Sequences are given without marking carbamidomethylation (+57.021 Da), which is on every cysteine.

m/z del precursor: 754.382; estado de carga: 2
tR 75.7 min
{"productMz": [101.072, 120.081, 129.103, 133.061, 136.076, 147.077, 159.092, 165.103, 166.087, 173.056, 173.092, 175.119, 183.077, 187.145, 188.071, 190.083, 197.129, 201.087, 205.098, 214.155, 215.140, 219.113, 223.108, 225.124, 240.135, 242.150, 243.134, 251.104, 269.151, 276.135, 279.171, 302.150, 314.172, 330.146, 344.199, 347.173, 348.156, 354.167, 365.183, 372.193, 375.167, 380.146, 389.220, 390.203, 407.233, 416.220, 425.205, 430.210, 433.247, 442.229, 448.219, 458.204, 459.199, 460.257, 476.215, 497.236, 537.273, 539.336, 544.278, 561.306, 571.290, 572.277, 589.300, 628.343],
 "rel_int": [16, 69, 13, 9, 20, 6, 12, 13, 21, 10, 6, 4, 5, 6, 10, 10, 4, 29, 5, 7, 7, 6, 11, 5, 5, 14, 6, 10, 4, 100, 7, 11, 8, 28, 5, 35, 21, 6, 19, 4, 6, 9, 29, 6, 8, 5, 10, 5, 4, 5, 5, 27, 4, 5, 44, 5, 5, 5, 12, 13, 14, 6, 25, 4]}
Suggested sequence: EAIGFATTVDRDGR (confidence 85%)
Theoretical neutral mass: 1506.7427 Da
Share of listed intensity explained: 45%
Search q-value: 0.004
Taxon: Homo sapiens
Residues the ladder does not order: E1-A2, G4-A6, T7-R11, D12-G13
Annotation: 175.119 is y1+, 347.173 is y3+, 201.087 is b2+, 314.172 is b3+, 589.300 is b6+, 330.146 is y3-NH3+, 183.077 is b2-H2O+, 571.290 is b6-H2O+, 173.092 is a2+, 561.306 is a6+, 242.150 is internal AIG, 276.135 is internal GFA, 389.220 is internal AIGF, 120.081 is immonium F

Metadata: The sample under study is from Homo sapiens. The sample: strain: SK-MEL-103; material: cells; treatment: bait: FLAG-S-NRAS Q61R; extract: tandem affinity purification (anti-FLAG then S-protein). enzyme=trypsin. Recorded with HCD fragmentation (instrument: Q Exactive).